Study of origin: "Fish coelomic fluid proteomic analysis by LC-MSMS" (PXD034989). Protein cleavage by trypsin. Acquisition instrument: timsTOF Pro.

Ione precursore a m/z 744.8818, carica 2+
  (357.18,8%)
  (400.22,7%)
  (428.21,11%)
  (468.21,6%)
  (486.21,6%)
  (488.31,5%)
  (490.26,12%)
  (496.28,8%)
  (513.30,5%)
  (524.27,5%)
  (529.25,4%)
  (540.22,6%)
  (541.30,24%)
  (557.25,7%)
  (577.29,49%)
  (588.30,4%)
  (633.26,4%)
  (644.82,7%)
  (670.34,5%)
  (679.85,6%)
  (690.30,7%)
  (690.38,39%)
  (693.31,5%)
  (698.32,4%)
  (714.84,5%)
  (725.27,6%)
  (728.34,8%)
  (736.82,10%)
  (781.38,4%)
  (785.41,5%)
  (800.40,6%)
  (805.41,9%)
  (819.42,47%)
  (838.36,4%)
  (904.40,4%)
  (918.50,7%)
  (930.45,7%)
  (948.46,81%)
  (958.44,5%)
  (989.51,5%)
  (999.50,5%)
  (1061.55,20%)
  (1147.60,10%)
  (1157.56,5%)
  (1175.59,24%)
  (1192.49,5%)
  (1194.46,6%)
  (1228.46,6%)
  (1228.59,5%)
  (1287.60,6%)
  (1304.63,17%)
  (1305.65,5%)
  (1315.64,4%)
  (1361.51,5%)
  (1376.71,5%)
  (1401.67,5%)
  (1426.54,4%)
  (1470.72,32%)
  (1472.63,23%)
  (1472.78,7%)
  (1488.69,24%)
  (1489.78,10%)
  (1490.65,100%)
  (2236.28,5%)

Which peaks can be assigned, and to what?
y4: 490.26
y5: 577.29
y6: 690.38
y7: 819.42
y8: 948.46
y9: 1061.55
y10: 1175.59
y10^2: 588.30
y11: 1304.63
b4: 428.21
b5: 541.30
b6: 670.34
b9: 999.50
y8-H2O: 930.45
y11-NH3: 1287.60
b5-NH3: 524.27
b7-H2O: 781.38
a4: 400.22
int IEN: 357.18

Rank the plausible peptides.
1. AIENLEEISSIDR | 99%

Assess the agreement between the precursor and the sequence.
m/z calculated: 744.8807. Resulting error: +1.5 ppm.

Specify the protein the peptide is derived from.
Endoplasmic reticulum protein 44 (A0A8C1XP89, Cyprinus carpio), residues 146 to 158; number of other genes with the same peptide: 6.